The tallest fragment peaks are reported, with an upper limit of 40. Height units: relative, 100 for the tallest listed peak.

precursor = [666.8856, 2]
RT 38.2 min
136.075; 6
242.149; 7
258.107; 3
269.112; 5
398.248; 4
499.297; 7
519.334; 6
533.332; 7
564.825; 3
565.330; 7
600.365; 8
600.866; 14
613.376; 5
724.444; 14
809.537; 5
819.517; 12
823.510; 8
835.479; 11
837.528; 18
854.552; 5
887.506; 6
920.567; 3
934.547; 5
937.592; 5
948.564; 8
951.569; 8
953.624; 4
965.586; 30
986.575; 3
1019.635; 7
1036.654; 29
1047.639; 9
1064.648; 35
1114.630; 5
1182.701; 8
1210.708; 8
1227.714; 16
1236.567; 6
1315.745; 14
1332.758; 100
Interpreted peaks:
ion	m/z
immonium Y	136.075
b2	242.149
y2	269.112
b3	398.248
b4	499.297
b6	724.444
a7	809.537
b7-H2O	819.517
b7	837.528
a8	937.592
b8-NH3	948.564
b8	965.586
a9	1036.654
b9	1064.648
b10	1227.714
precursor	1332.758
Likeliest peptide: IQRTPKIQVYS - 99%
Formula: C60H101N17O17 | Calculated monoisotopic mass: 1331.7561 Da | Precursor mass error: +0.4 ppm | Share of listed intensity explained: 65% | Source protein: Beta-2-microglobulin (B2M, P61769) | Residues the ladder does not order: I1-Q2, P5-K6

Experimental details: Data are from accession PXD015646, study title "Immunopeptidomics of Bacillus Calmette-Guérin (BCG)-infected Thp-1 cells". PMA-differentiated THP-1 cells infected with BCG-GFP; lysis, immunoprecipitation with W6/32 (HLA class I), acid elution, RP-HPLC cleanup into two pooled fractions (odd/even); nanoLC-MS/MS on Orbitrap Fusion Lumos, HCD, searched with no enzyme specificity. Recorded for this sample: organism: Homo sapiens infected with Mycobacterium bovis BCG; strain: THP-1; material: macrophage-like cells (PMA-differentiated); treatment: infection with BCG-GFP; extract: HLA class I-bound peptides (W6/32 immunoprecipitation); fraction: pooled odd HPLC fractions. Protease digestion: not performed. Acquisition was done on Orbitrap Fusion Lumos.